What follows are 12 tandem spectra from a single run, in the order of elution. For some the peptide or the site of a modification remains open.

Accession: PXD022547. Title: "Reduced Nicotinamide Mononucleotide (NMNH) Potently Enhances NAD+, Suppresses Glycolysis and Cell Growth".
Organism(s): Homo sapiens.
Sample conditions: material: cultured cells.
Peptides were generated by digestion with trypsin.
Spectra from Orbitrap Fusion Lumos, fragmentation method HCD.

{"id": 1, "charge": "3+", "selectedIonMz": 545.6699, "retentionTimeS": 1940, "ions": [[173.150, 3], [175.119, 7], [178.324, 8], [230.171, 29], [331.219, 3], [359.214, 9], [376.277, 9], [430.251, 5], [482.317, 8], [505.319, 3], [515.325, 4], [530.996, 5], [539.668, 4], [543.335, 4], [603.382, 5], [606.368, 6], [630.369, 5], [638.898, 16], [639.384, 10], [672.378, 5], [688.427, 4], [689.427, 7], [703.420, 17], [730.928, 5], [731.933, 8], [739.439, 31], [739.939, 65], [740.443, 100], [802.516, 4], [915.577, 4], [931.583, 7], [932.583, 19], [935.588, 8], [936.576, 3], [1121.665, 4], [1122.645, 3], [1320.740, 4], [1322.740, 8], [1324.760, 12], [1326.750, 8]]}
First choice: (+229.16)-EALEK(+229.16)TEK(+229.16) (very high, 99%)
Precursor error: +1.2 ppm | Intensity explained: 25% | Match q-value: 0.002 | Protein's organism: Homo sapiens | Stretches of unproven order: none
Fragment annotation: 230.171 -> whole tag, 638.898 -> y(7)++, 376.277 -> y(1), 359.214 -> b(1), 482.317 -> y(4)++, 606.368 -> y(3), 630.369 -> b(7)++, 672.378 -> b(4), 430.251 -> b(2), 603.382 -> y(6)++, 515.325 -> b(5)++, 539.668 -> parent-H2O+++, 543.335 -> b(3), 505.319 -> y(2), 331.219 -> a(1)

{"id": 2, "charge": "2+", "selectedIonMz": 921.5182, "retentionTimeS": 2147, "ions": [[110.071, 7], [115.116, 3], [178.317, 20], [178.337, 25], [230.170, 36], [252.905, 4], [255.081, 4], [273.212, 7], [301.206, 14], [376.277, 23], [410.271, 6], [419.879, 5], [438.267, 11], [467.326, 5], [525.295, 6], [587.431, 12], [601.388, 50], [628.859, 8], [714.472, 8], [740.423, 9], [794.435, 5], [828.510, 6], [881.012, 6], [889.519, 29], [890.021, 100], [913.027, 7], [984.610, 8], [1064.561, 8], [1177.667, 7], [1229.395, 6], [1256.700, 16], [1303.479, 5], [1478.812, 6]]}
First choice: (+229.16)-AHSSM(+15.99)VGVNLPQK(+229.16) (very high, 99%)
Precursor error: -0.9 ppm | Intensity explained: 46% | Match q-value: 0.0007 | Protein's organism: Homo sapiens | Stretches of unproven order: S4-V6, G7-V8, P11-Q12
Fragment annotation: 601.388 -> y(3), 230.170 -> whole tag, 889.519 -> parent-CH4SO++, 376.277 -> y(1), 301.206 -> b(1), 438.267 -> b(2), 984.610 -> y(7), 714.472 -> y(4), 273.212 -> a(1), 110.071 -> immonium H, 828.510 -> y(5), 410.271 -> a(2), 525.295 -> b(3), 794.435 -> b(6)-CH4SO

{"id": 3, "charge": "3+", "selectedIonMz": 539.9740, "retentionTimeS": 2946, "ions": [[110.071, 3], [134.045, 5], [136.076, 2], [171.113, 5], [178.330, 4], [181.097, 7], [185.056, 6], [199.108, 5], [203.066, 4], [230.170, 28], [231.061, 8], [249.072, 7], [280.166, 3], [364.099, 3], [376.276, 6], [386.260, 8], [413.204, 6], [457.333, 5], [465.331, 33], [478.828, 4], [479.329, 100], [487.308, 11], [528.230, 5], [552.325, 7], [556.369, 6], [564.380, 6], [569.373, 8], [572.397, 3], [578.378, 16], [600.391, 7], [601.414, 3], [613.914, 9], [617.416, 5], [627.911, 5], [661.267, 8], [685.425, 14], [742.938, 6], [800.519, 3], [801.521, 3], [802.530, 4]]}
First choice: (+229.16)-GVTIK(+229.16)PTVDDD (very high, 99%)
Precursor error: -1.6 ppm | Intensity explained: 71% | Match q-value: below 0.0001 | Stretches of unproven order: G1-V2, P6-T7
Fragment annotation: 479.329 -> b(5)++, 230.170 -> whole tag, 578.378 -> b(7)++, 685.425 -> b(9)++, 487.308 -> b(3), 231.061 -> y(2)-H2O, 569.373 -> b(7)-H2O++, 386.260 -> b(2), 661.267 -> y(6), 249.072 -> y(2), 600.391 -> b(4), 181.097 -> internal PT-H2O, 556.369 -> internal K(+229.16)PT, 742.938 -> b(10)++, 413.204 -> internal PTVD, 171.113 -> internal PT-CO, 199.108 -> internal PT, 627.911 -> b(8)++, 528.230 -> internal PTVDD, 134.045 -> y(1), 572.397 -> a(4), 364.099 -> y(3)

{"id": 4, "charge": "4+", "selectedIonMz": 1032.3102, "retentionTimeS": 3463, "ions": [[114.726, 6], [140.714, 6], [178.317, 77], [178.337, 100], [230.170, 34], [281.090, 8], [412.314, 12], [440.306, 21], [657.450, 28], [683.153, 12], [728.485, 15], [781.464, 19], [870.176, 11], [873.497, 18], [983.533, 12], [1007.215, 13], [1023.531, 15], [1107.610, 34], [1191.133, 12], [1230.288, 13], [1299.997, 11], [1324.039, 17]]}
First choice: (+229.16)-PLPEPSEQEGESVK(+229.16)ASQEPSPK(+229.16)PGTEVIPAAPR (low, 60%); else something else (low, 40%)
Fragment annotation: 230.170 -> whole tag, 1107.610 -> b(8), 440.306 -> b(2), 781.464 -> y(13)++, 873.497 -> y(15)++, 1007.215 -> b(22)+++, 1191.133 -> b(18)++, 983.533 -> b(14)++, 412.314 -> a(2)

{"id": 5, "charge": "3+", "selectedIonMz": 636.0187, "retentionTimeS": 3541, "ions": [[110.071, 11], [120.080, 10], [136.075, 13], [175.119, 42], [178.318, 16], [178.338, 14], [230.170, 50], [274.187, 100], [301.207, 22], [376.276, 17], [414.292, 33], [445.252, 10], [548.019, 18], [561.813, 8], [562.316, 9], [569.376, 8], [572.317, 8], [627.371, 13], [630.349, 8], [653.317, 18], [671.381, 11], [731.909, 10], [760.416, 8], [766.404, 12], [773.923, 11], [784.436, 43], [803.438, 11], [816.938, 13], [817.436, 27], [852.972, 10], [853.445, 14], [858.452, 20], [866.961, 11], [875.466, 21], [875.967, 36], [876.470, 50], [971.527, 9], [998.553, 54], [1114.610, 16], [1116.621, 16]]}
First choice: (+229.16)-MYELSLRPIEGNVR (very high, 99%)
Precursor error: -0.1 ppm | Intensity explained: 43% | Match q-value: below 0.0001 | Protein's organism: Homo sapiens | Stretches of unproven order: M1-E3, L6-R7, P8-E10, G11-N12
Fragment annotation: 274.187 -> y(2), 230.170 -> whole tag, 784.436 -> y(7), 175.119 -> y(1), 653.317 -> b(3), 853.445 -> b(5), 627.371 -> y(11)++, 816.938 -> b(12)++, 136.075 -> immonium Y, 766.404 -> b(4), 445.252 -> y(4), 562.316 -> y(10)-NH3++, 561.813 -> b(7)++, 630.349 -> parent-NH3+++

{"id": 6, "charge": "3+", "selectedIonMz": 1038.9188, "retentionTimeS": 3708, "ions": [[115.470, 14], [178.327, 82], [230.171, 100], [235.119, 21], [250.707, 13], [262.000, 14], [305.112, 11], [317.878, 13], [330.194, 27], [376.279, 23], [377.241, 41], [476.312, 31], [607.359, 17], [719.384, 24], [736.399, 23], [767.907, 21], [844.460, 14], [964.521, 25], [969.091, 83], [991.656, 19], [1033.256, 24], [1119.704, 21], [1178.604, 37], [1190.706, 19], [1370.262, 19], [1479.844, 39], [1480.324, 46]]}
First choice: (+229.16)-FVMEVEVDGQK(+229.16)FQGAGSNK(+229.16)K(+229.16) (high, 90%)
Precursor error: -0.3 ppm | Intensity explained: 57% | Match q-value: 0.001 | Protein's organism: Homo sapiens | Stretches of unproven order: V5-E6, V7-D8, G9-Q13, G14-A15, G16-K19
Fragment annotation: 230.171 -> whole tag, 969.091 -> y(12)++, 377.241 -> b(1), 1178.604 -> b(8), 476.312 -> b(2), 964.521 -> b(6), 1033.256 -> parent-NH3+++, 736.399 -> b(4), 376.279 -> y(1), 1119.704 -> y(7), 991.656 -> y(5), 1370.262 -> b(19)++, 607.359 -> b(3)

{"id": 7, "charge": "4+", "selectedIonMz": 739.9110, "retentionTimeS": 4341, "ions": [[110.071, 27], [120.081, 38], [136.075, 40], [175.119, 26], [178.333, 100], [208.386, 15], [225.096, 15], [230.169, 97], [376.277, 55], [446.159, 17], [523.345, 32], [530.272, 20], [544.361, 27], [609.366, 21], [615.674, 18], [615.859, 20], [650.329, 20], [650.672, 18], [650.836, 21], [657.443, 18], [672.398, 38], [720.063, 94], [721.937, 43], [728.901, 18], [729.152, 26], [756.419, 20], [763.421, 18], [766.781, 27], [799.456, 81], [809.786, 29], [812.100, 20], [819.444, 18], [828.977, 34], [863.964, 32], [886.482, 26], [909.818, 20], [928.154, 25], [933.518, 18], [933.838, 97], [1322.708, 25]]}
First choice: (+229.16)-AGGDETK(+229.16)LLVVDRETDEFFK(+229.16) (high, 90%)
Precursor error: -0.4 ppm | Intensity explained: 50% | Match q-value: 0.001 | Protein's organism: Homo sapiens | Stretches of unproven order: A1-D4, T6-L8, V11-D12, R13-D16, E17-F18
Fragment annotation: 230.169 -> whole tag, 720.063 -> b(16)+++, 799.456 -> y(4), 376.277 -> y(1), 721.937 -> b(10)++, 672.398 -> b(9)++, 120.081 -> immonium F, 828.977 -> b(12)++, 523.345 -> y(2), 863.964 -> y(12)++, 809.786 -> y(16)+++, 766.781 -> y(15)+++, 650.836 -> y(8)++, 812.100 -> b(18)+++, 615.859 -> b(8)++, 530.272 -> b(4)

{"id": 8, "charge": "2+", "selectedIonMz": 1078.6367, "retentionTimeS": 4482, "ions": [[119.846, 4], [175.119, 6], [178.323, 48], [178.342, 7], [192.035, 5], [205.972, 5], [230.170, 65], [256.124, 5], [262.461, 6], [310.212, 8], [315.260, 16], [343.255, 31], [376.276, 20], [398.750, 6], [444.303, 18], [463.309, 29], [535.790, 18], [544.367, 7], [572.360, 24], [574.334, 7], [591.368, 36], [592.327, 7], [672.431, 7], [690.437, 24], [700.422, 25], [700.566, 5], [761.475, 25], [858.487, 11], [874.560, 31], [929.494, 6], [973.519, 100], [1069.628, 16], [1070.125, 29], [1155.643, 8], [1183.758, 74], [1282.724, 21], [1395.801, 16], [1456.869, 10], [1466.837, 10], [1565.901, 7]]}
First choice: (+229.16)-ITQQGTDPLVLAVQSK(+229.16) (very high, 99%)
Precursor error: -1.4 ppm | Intensity explained: 83% | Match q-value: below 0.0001 | Protein's organism: Homo sapiens | Stretches of unproven order: G5-T6, P8-V10
Fragment annotation: 973.519 -> b(7), 1183.758 -> y(9), 230.170 -> whole tag, 591.368 -> y(3), 874.560 -> y(6), 343.255 -> b(1), 1070.125 -> parent-NH3++, 463.309 -> y(2), 700.422 -> b(4), 761.475 -> y(5), 572.360 -> b(3), 690.437 -> y(4), 1282.724 -> b(10), 376.276 -> y(1), 444.303 -> b(2), 1395.801 -> b(11), 1069.628 -> parent-H2O++, 315.260 -> a(1), 858.487 -> b(6), 1466.837 -> b(12), 1456.869 -> y(12), 310.212 -> internal PLV, 544.367 -> a(3), 1565.901 -> b(13), 574.334 -> y(3)-NH3, 672.431 -> y(4)-H2O

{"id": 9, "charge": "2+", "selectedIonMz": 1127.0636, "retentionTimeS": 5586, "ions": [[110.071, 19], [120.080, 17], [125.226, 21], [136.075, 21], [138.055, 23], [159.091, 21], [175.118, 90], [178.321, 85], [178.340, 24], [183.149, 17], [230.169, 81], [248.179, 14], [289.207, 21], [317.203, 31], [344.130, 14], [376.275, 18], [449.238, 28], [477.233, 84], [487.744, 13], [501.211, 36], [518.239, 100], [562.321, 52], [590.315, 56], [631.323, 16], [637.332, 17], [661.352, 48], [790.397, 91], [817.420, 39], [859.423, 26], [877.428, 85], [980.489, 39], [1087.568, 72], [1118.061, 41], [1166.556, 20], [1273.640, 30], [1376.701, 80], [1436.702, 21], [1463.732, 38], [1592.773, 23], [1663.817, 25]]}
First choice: (+229.16)-SC(+57.02)IAESPLWYSVIPMDR (very high, 99%)
Precursor error: -2.0 ppm | Intensity explained: 83% | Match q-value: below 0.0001 | Protein's organism: Homo sapiens | Stretches of unproven order: P7-L8, S11-V12, P14-D16
Fragment annotation: 518.239 -> y(4), 790.397 -> b(5), 175.118 -> y(1), 877.428 -> b(6), 477.233 -> b(2), 230.169 -> whole tag, 1376.701 -> y(11), 1087.568 -> b(8), 590.315 -> b(3), 562.321 -> a(3), 661.352 -> b(4), 1118.061 -> parent-H2O++, 817.420 -> y(7), 980.489 -> y(8), 1463.732 -> y(12), 501.211 -> y(4)-NH3, 317.203 -> b(1), 1273.640 -> b(9), 449.238 -> a(2), 859.423 -> b(6)-H2O, 1663.817 -> y(14), 1592.773 -> y(13), 289.207 -> a(1), 136.075 -> immonium Y, 159.091 -> immonium W, 1436.702 -> b(10), 1166.556 -> y(9), 631.323 -> y(5), 344.130 -> internal PMD

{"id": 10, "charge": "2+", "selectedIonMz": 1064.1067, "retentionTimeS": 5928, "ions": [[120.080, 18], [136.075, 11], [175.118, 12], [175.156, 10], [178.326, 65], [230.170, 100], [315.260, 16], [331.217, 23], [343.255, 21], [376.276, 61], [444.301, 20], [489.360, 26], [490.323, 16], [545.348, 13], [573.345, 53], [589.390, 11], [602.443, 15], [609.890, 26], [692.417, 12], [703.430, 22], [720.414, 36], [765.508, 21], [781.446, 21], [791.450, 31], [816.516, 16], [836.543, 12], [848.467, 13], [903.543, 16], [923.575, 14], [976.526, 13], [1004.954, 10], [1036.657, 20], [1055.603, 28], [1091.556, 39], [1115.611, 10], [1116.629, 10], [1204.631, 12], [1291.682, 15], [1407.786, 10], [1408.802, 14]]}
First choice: (+229.16)-TLEFAGQDLSAYLLK(+229.16) (very high, 99%)
Precursor error: -1.9 ppm | Intensity explained: 66% | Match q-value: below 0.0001 | Protein's organism: Homo sapiens | Stretches of unproven order: none
Fragment annotation: 230.170 -> whole tag, 376.276 -> y(1), 573.345 -> b(3), 1091.556 -> b(8), 720.414 -> b(4), 791.450 -> b(5), 1055.603 -> parent-NH3++, 489.360 -> y(2), 331.217 -> b(1), 765.508 -> y(4), 1036.657 -> y(7), 444.301 -> b(2), 120.080 -> immonium F, 602.443 -> y(3), 1291.682 -> b(10), 923.575 -> y(6), 545.348 -> a(3), 848.467 -> b(6), 976.526 -> b(7), 1204.631 -> b(9), 692.417 -> a(4), 836.543 -> y(5), 136.075 -> immonium Y

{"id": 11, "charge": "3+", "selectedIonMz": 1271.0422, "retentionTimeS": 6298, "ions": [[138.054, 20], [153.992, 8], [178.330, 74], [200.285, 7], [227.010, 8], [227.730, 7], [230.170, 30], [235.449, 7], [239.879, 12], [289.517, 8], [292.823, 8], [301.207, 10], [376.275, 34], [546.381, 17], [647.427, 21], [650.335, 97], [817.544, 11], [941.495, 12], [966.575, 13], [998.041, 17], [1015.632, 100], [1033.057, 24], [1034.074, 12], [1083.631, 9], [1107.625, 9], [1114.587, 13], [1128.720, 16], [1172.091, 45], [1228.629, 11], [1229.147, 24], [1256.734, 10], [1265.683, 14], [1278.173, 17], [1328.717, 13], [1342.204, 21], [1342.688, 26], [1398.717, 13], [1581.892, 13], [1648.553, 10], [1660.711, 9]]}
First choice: (+229.16)-AFSDPFVEAEK(+229.16)SNLAYDIVQLPTGLTGIK(+229.16) (high, 90%)
Precursor error: -0.4 ppm | Intensity explained: 55% | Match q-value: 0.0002 | Protein's organism: Homo sapiens | Stretches of unproven order: F2-D4, P5-A15, P22-L25, G27-I28
Fragment annotation: 1015.632 -> y(8), 650.335 -> b(4), 1172.091 -> b(17)++, 376.275 -> y(1), 230.170 -> whole tag, 1033.057 -> b(15)++, 1342.204 -> b(20)++, 647.427 -> y(4), 1278.173 -> b(19)++, 546.381 -> y(3), 1128.720 -> y(9), 1114.587 -> b(16)++, 1228.629 -> b(18)++, 301.207 -> b(1)

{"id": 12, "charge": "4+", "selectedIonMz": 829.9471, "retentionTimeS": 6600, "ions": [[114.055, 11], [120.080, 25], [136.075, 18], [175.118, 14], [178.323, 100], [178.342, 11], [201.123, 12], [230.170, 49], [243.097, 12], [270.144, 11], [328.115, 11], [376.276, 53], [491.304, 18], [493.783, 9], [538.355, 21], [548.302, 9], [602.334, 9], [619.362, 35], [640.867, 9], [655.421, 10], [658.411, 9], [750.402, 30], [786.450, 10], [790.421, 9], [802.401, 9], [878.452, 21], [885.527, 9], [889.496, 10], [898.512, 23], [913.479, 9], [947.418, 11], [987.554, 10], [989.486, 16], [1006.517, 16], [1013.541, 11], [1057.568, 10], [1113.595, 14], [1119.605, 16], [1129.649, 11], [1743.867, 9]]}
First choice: (+42.01)-AETDPK(+229.16)TVQDLTSVVQTLLQQMQDK(+229.16) (high, 90%)
Precursor error: -1.3 ppm | Intensity explained: 45% | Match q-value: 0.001 | Protein's organism: Homo sapiens | Stretches of unproven order: T3-K6, T7-V8, Q9-L18
Fragment annotation: 376.276 -> y(1), 230.170 -> whole tag, 619.362 -> y(3), 750.402 -> y(4), 878.452 -> y(5), 491.304 -> y(2), 1119.605 -> y(7), 989.486 -> y(6)-NH3, 1006.517 -> y(6), 1113.595 -> b(8), 243.097 -> b(2), 114.055 -> b(1), 602.334 -> y(3)-NH3, 913.479 -> b(6), 548.302 -> b(8)-H2O++